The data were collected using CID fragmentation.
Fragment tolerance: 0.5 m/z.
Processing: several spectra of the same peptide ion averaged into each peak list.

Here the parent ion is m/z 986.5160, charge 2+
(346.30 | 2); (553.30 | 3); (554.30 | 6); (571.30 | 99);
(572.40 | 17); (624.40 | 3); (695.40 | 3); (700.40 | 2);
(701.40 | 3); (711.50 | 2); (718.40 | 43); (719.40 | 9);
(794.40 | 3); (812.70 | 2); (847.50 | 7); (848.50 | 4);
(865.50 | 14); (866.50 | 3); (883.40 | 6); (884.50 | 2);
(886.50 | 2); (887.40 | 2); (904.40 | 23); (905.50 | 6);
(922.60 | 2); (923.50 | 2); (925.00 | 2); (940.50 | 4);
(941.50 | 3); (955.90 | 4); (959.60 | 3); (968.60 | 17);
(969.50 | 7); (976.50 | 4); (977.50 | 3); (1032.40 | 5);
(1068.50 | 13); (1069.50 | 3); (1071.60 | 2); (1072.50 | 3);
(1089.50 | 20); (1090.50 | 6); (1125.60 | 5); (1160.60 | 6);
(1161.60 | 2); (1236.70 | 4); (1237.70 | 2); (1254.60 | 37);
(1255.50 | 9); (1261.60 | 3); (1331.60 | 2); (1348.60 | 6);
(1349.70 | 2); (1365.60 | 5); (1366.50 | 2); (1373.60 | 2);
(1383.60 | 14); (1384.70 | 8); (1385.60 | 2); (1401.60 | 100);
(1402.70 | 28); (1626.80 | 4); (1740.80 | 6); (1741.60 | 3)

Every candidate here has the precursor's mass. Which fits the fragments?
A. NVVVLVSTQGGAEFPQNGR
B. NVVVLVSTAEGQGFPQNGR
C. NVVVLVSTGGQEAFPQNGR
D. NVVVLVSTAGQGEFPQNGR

D, NVVVLVSTAGQGEFPQNGR.

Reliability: very strong, 99%
Labelled peaks: 346.30 [y3], 553.30 [y5-18], 554.30 [y5-17], 571.30 [y5], 572.40 [y5 13C], 624.40 [b6], 700.40 [y6-18], 701.40 [y6-17], 711.50 [b7], 718.40 [y6], 719.40 [y6 13C], 794.40 [b8-18], 847.50 [y7], 848.50 [y7 13C], 865.50 [b9-18], 883.40 [b9], 884.50 [b9 13C], 887.40 [y8-17], 904.40 [y8], 905.50 [y8 13C], 922.60 [b10-18], 940.50 [b10], 941.50 [b10 13C], 1032.40 [y9], 1068.50 [b11], 1069.50 [b11 13C], 1071.60 [y10-18], 1072.50 [y10-17], 1089.50 [y10], 1090.50 [y10 13C], 1125.60 [b12], 1160.60 [y11], 1161.60 [y11 13C], 1236.70 [b13-18], 1254.60 [b13], 1255.50 [b13 13C], 1261.60 [y12], 1331.60 [y13-17], 1348.60 [y13], 1349.70 [y13 13C], 1383.60 [b14-18], 1401.60 [b14], 1402.70 [b14 13C], 1626.80 [b16]